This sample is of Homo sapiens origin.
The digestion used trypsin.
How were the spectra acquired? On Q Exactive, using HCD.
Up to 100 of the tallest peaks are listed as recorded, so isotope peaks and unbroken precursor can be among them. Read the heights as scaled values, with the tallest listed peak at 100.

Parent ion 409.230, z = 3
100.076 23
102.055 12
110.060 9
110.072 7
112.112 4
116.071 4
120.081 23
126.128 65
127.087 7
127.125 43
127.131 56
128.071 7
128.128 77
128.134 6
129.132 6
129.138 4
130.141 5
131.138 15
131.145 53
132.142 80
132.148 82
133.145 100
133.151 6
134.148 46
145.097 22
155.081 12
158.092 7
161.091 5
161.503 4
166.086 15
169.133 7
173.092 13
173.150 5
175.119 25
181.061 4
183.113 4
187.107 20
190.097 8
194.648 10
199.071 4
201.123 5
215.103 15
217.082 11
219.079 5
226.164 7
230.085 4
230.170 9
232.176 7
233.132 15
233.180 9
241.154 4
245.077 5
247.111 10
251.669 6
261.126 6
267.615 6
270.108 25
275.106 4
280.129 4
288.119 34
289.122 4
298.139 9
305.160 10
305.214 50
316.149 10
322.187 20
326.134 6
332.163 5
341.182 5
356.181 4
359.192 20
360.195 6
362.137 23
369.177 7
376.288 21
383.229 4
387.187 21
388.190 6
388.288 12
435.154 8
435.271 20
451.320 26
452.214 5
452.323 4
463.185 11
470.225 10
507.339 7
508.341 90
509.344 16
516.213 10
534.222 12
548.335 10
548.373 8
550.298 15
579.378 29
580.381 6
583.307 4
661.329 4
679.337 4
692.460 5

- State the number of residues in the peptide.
  Residue count: 9.

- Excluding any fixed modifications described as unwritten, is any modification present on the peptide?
  Yes. What should be reported: oxidation on M5 and a TMTpro tag on K9.

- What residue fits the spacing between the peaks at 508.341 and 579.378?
  The residue matching the gap of 71.037 is alanine (A), residue mass 71.037.

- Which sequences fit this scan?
  ATDVM[Oxidation]IAGK[TMTpro], very strong

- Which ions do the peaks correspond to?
  y1 (451.320), y1++ (226.164), y2 (508.341), y3 (579.378), y4 (692.460), b2 (173.092), b3 (288.119), b4 (387.187), b5 (534.222), b2-H2O (155.081), b3-H2O (270.108), b4-H2O (369.177), b5-CH4SO (470.225), b5-H2O (516.213), b6-CH4SO (583.307), a2 (145.097), a4 (359.192), internal TDV-H2O (298.139), internal TDV (316.149), internal M[Oxidation]IA (332.163), internal VM[Oxidation]I (360.195), internal DVM[Oxidation] (362.137), internal TDVM[Oxidation] (463.185), tag ion (305.214), tag reporter (126.128), tag reporter (127.125), tag reporter (127.131), tag reporter (128.128), tag reporter (128.134), tag reporter (129.132), tag reporter (129.138), tag reporter (130.141), tag reporter (131.138), tag reporter (131.145), tag reporter (132.142), tag reporter (132.148), tag reporter (133.145), tag reporter (133.151), tag reporter (134.148), b3 isotope (289.122), b4 isotope (388.190), y1 isotope (452.323), y2 isotope (509.344), y3 isotope (580.381)

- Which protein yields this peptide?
  Adenosylhomocysteinase (AHCY, P23526), residues 206 to 214.

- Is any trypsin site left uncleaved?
  None present.